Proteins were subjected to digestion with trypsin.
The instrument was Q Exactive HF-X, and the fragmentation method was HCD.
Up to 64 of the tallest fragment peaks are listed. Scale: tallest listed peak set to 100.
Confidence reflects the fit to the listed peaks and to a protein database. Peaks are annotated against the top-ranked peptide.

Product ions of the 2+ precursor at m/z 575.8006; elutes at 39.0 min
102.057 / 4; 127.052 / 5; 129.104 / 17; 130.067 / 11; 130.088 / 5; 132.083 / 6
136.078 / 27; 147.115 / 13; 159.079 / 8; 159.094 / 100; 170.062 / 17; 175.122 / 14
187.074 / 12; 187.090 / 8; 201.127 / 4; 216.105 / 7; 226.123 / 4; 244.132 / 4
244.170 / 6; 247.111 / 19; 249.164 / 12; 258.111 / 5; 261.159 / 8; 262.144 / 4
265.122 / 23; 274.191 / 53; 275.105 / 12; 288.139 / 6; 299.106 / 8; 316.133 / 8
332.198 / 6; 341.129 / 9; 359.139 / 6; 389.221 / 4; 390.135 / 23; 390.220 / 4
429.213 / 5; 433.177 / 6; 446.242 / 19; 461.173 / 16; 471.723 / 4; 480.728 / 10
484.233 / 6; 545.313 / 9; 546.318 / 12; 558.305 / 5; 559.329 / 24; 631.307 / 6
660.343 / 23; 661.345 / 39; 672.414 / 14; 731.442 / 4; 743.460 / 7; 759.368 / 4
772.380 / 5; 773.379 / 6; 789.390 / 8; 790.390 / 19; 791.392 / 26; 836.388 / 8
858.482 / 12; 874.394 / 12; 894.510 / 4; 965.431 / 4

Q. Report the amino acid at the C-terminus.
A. K, that is, lysine.

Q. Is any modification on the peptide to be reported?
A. No modifications to list.

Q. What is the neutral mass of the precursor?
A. 1149.587 Da = 2 × (m/z − 1.00728).

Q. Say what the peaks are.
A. a1 102.06 | y1-H2O 129.10 | y1-NH3 130.09 | imm Y 136.08 | y1 147.12 | y2-NH3 244.13 | y2 261.16 | a2 265.12 | b2-H2O 275.11 | y3 332.20 | b3-H2O 390.14 | y4-NH3 429.21 | y4 446.24 | b4-H2O 461.17 | y5 559.33 | y6 672.41 | y8 858.48

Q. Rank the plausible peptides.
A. EYDALINANK (0.99)

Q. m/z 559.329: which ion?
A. What appears at m/z 559.329 is y5, namely the last 5 residues (INANK), charge 1+.

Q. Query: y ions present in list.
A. y1, y2, y3, y4, y5, y6 and y8.

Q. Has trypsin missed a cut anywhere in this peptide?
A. No.